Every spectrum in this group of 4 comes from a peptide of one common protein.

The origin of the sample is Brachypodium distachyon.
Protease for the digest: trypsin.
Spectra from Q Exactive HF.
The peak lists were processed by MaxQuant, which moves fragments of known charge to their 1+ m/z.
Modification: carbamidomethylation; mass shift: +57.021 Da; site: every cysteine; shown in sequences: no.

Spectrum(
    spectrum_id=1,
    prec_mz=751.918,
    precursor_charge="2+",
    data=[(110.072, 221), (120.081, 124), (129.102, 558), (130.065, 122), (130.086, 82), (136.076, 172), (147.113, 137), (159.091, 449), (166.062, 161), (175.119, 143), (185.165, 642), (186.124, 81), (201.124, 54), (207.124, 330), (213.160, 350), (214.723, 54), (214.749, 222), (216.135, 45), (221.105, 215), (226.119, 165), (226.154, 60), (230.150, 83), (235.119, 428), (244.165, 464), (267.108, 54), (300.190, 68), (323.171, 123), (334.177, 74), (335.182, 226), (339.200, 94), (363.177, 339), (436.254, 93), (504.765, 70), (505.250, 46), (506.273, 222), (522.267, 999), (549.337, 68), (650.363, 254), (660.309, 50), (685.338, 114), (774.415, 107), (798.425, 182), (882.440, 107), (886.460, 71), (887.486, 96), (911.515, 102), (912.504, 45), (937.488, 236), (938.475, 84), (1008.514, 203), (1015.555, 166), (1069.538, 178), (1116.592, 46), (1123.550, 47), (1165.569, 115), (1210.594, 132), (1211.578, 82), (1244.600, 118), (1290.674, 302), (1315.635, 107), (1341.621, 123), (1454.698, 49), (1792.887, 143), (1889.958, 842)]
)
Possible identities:
  IVSSTGALCLSGIPK	99%
What each peak is:
* 129.102 = y1-H2O
* 130.086 = y1-NH3
* 147.113 = y1
* 185.165 = a2
* 213.160 = b2
* 226.154 = y2-H2O
* 244.165 = y2
* 300.190 = b3
* 774.415 = y7
* 887.486 = y8
* 1015.555 = y10
* 1116.592 = y11
* 1290.674 = y13

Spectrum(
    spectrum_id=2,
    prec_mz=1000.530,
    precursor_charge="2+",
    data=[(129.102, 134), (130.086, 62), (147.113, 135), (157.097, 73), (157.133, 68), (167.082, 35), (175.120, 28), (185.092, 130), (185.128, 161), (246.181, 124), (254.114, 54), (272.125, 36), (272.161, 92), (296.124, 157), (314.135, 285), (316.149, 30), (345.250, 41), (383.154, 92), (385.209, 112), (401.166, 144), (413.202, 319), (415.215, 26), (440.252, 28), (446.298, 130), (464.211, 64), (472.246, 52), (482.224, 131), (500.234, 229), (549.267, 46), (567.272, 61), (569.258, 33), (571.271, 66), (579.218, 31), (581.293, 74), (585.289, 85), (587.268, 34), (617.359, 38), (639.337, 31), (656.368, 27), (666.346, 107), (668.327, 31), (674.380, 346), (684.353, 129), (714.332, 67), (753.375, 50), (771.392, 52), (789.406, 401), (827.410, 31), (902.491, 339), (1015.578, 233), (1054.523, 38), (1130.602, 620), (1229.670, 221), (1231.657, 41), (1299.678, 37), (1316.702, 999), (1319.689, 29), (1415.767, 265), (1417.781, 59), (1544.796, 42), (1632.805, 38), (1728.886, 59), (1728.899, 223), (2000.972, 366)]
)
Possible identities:
  LASPSEVSVDLIDGGNTVVK	99%
What each peak is:
* 129.102 = y1-H2O
* 130.086 = y1-NH3
* 147.113 = y1
* 157.097 = internal-SP-CO
* 157.133 = a2
* 167.082 = internal-SP-H2O
* 185.092 = internal-SP
* 185.128 = b2
* 246.181 = y2
* 254.114 = internal-SPS-H2O
* 272.125 = internal-SPS
* 272.161 = b3
* 296.124 = internal-PSE-H2O
* 314.135 = internal-PSE
* 316.149 = internal-SEV
* 345.250 = y3
* 401.166 = internal-SPSE
* 413.202 = internal-PSEV
* 415.215 = internal-EVSV
* 446.298 = y4
* 500.234 = internal-PSEVS
* 567.272 = b6-H2O
* 585.289 = b6
* 617.359 = y6
* 656.368 = y7-H2O
* 666.346 = b7-H2O
* 674.380 = y7
* 684.353 = b7
* 753.375 = b8-H2O
* 771.392 = b8
* 789.406 = y8
* 902.491 = y9
* 1015.578 = y10
* 1130.602 = y11
* 1229.670 = y12
* 1299.678 = y13-NH3
* 1316.702 = y13
* 1415.767 = y14
* 1544.796 = y15
* 1728.899 = y17

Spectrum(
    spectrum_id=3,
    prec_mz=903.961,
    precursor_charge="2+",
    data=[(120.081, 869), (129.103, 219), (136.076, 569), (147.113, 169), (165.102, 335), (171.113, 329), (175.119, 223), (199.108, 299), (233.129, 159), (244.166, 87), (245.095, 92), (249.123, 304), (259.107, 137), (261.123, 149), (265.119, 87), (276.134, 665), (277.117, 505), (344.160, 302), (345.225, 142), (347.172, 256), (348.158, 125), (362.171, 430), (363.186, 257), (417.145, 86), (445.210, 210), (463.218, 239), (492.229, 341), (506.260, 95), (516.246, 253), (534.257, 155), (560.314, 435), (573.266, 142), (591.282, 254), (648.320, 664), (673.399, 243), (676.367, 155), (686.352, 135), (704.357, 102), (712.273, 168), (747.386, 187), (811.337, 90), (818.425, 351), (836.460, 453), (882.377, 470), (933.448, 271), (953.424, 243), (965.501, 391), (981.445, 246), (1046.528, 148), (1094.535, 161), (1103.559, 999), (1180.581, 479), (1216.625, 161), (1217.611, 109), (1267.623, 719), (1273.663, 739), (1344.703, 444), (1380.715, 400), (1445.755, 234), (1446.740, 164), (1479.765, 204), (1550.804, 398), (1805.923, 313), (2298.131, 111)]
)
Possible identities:
  TPYTAGLGLDAVGVETDK	99%
What each peak is:
* 129.103 = y1-H2O
* 136.076 = Y immonium
* 147.113 = y1
* 171.113 = a2
* 199.108 = b2
* 233.129 = internal-PY-CO
* 261.123 = internal-PY
* 265.119 = internal-YT
* 344.160 = b3-H2O
* 362.171 = b3
* 363.186 = y3
* 445.210 = b4-H2O
* 463.218 = b4
* 492.229 = y4
* 506.260 = a5
* 516.246 = b5-H2O
* 534.257 = b5
* 573.266 = b6-H2O
* 591.282 = b6
* 648.320 = y6
* 676.367 = a7
* 686.352 = b7-H2O
* 704.357 = b7
* 747.386 = y7
* 818.425 = y8
* 933.448 = y9
* 1046.528 = y10
* 1103.559 = y11
* 1216.625 = b13
* 1273.663 = y13
* 1344.703 = y14
* 1445.755 = y15

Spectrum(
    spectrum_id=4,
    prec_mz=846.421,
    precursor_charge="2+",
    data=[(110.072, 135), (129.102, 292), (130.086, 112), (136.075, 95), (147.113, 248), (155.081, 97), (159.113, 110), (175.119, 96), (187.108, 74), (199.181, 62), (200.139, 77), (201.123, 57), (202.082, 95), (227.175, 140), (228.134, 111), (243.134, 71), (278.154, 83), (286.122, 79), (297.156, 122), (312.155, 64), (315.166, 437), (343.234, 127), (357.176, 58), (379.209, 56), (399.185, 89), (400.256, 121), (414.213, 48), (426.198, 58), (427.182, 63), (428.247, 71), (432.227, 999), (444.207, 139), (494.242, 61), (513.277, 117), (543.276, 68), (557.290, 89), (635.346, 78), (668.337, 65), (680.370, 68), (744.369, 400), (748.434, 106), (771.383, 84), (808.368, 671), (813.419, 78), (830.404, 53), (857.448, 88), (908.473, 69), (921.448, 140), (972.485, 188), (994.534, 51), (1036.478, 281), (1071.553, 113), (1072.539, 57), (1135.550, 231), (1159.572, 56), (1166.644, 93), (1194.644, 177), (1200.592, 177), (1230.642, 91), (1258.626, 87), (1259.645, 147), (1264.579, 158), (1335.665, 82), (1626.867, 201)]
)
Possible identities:
  ISNLEVDLPAM[Oxidation]M[Oxidation]AQK	99%
What each peak is:
* 129.102 = y1-H2O
* 130.086 = y1-NH3
* 147.113 = y1
* 201.123 = b2
* 297.156 = b3-H2O
* 315.166 = b3
* 357.176 = internal-NLE
* 400.256 = a4
* 428.247 = b4
* 444.207 = internal-SNLE
* 557.290 = b5
* 744.369 = y7-CH4SO
* 771.383 = b7
* 808.368 = y7
* 857.448 = y8-CH4SO
* 921.448 = y8
* 972.485 = y9-CH4SO
* 1036.478 = y9
* 1071.553 = y10-CH4SO
* 1135.550 = y10
* 1200.592 = y11-CH4SO
* 1264.579 = y11

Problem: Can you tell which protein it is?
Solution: Dihydrolipoyl dehydrogenase (LOC100823154, I1HF32).

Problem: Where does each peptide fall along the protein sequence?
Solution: ISNLEVDLPAMMAQK (110-124), LASPSEVSVDLIDGGNTVVK (153-172), IVSSTGALCLSGIPK (197-211), TPYTAGLGLDAVGVETDK (311-328).

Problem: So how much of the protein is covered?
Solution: Covered residues: 68/503 (14%).